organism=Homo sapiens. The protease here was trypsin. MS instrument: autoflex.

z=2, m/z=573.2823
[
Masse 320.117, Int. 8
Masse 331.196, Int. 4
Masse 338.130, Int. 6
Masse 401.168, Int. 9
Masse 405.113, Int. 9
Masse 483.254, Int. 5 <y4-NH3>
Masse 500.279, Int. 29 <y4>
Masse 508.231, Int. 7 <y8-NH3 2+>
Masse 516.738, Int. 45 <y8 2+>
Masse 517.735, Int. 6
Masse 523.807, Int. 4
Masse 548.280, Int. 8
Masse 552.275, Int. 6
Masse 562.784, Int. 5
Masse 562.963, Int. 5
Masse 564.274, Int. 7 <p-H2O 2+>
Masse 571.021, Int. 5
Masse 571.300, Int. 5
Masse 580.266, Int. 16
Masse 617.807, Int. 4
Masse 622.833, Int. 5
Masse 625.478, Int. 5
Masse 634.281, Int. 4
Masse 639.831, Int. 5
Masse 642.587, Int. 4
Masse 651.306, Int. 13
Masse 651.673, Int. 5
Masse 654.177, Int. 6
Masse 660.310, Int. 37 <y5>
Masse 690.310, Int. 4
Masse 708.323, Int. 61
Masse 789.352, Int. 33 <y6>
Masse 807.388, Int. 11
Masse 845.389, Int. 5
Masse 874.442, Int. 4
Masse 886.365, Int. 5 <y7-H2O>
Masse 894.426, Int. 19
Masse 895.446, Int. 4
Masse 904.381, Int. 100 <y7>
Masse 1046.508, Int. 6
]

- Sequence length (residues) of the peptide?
  Its length is 9 residues.

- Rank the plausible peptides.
  LKDEC[+57.0215]PEVR
Certainty: firm, 99%

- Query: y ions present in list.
  y4, y5, y6, y7 and y8.

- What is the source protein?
  Serine/threonine-protein phosphatase 2A 65 kDa regulatory subunit A alpha isoform (PPP2R1A, P30153), residues 373 to 381.